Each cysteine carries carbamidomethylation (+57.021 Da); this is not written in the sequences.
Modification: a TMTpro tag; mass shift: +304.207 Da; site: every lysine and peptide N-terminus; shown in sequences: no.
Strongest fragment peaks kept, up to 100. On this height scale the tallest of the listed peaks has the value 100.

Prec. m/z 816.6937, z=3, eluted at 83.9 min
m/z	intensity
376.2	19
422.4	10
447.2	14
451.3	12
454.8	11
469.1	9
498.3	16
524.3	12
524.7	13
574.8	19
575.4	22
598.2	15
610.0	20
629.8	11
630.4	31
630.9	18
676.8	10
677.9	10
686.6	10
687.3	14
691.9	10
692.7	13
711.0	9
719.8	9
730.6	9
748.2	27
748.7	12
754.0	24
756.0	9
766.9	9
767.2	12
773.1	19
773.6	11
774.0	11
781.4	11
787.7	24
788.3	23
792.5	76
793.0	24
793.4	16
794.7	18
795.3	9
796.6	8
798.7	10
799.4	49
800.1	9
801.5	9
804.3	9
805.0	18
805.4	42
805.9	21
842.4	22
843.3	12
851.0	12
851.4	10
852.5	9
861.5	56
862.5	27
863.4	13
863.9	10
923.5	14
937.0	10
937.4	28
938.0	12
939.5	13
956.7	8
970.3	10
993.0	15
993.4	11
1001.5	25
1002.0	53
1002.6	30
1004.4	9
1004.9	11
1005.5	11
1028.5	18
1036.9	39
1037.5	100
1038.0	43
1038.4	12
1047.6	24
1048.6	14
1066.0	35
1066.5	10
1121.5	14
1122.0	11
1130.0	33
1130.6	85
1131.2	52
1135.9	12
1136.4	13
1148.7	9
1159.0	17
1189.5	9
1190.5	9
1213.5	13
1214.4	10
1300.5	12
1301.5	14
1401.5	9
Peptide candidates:
1. DNLTLWTSDQQDEEAGEGN + a sodium ion in place of a proton (+21.982 Da) (site open) (90%)
Protein: 14-3-3 protein eta (YWHAH, Q04917)
Protein positions: 228-246
Species: Homo sapiens
Fragment assignments: 376.2 is y4; 447.2 is y5 +A; 842.4 is y8 +DE[Cation:Na]E; 970.3 is y9 +Q; 1213.5 is y11 +DQ; 1300.5 is y12 +S; 1401.5 is y13 +T; 1047.6 is b6; 1148.7 is b7 +T; 937.0 is b13++; 1001.5 is b14++ +E; 1036.9 is b15++ +A; 1130.0 is b17++ +GE; 630.4 is b3-NH3; 861.5 is b5 or b12++; 843.3 is y8 M+1; 1048.6 is b6 M+1; 1214.4 is y11 M+1

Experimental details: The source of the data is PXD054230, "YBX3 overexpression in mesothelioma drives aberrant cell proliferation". Organism of origin: Homo sapiens. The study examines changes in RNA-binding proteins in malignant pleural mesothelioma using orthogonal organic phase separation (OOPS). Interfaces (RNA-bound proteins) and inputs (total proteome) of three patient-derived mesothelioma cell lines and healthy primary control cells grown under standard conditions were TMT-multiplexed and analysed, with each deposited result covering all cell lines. Experimental condition: material: cultured cells; mixed conditions: mesothelioma patient-derived cell lines 7T, 8T, 13T and healthy primary control cells. Proteolysis: trypsin. Run on Orbitrap Fusion Lumos, fragmented with CID. MS2 resolution: low (0.5 m/z tolerance).